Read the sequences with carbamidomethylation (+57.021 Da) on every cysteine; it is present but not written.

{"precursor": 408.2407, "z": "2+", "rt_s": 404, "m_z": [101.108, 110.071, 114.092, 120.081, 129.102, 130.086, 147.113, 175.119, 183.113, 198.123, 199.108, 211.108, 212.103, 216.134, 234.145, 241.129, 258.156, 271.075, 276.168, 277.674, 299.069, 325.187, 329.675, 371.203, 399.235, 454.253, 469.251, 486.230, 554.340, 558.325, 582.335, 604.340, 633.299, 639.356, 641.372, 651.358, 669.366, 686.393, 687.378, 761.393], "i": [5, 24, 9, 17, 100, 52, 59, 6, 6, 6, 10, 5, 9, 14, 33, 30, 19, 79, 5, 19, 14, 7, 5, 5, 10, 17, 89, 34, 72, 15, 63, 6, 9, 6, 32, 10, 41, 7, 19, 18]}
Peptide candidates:
- TRPNLSK (likely)
- RTPNLSK (long shot)
The evidence is split between these peptides.
Neutral mass: 814.467 Da
Labelled peaks (best match):
101.108  K immonium
129.102  y1-H2O
130.086  y1-NH3
147.113  y1
212.103  int. PN
216.134  y2-H2O
234.145  y2
241.129  b2-NH3
258.156  b2
325.187  int. PNL
399.235  p-H2O 2+
469.251  b4
554.340  a5
558.325  y5
582.335  b5
641.372  a6
651.358  b6-H2O
669.366  b6

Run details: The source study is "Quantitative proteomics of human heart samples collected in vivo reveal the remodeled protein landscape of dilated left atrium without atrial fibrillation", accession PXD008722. Origin (species): Homo sapiens. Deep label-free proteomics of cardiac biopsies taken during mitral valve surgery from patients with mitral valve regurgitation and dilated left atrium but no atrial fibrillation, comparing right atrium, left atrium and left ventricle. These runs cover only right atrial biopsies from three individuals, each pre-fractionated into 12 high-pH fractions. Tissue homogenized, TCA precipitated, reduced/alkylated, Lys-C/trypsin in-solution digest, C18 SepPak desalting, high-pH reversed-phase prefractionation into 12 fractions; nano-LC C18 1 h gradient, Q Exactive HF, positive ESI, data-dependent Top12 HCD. Conditions of this sample: material: right atrium biopsy; clinical group: mitral valve regurgitation; fraction: 1. Protease for the digest: trypsin. Fragmentation: HCD.